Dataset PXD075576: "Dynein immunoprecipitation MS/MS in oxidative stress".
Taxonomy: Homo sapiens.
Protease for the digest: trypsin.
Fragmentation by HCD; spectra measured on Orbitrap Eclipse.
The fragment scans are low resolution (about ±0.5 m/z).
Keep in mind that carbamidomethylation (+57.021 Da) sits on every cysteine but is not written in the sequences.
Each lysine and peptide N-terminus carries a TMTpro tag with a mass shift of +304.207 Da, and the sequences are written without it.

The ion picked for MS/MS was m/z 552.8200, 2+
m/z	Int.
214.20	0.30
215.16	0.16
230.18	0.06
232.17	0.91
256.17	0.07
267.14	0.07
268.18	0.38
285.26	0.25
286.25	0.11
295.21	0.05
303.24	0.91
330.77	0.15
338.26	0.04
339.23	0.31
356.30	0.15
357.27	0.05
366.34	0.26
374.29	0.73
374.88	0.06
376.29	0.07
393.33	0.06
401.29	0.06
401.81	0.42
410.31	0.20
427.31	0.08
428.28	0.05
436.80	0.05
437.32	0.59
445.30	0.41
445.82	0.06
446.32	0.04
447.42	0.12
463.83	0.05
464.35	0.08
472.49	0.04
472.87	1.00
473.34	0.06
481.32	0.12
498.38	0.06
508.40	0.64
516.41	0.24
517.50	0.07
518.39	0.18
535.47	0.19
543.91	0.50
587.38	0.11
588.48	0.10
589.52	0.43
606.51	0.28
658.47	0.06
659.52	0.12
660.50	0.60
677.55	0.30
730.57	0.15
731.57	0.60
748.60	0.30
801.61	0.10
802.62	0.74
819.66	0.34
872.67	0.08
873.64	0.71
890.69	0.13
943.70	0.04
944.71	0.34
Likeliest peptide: AAAAAAAAGR (confidence 90%)
Modifications: only the fixed ones
Chemical formula: C40[13C]7H82N14[15N]2O14
Calculated monoisotopic mass: 1103.6372 Da
Precursor error: -10.6 ppm
Bonds covered: 8 of 9
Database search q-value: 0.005
Residues the ladder does not order: G9-R10
Peaks accounted for: y2-H2O (214.20), y2 (232.17), y3-H2O (285.26), y3 (303.24), y4-H2O (356.30), y4 (374.29), b1 (376.29), y5-H2O (427.31), y5 (445.30), b2 (447.42), y6-H2O (498.38), y6 (516.41), y6 isotope (517.50), b3 (518.39), precursor-H2O++ (543.91), y7 (587.38), b4 (589.52), y8 (658.47), b5 (660.50), b6 (731.57), b7 (802.62), b8 (873.64)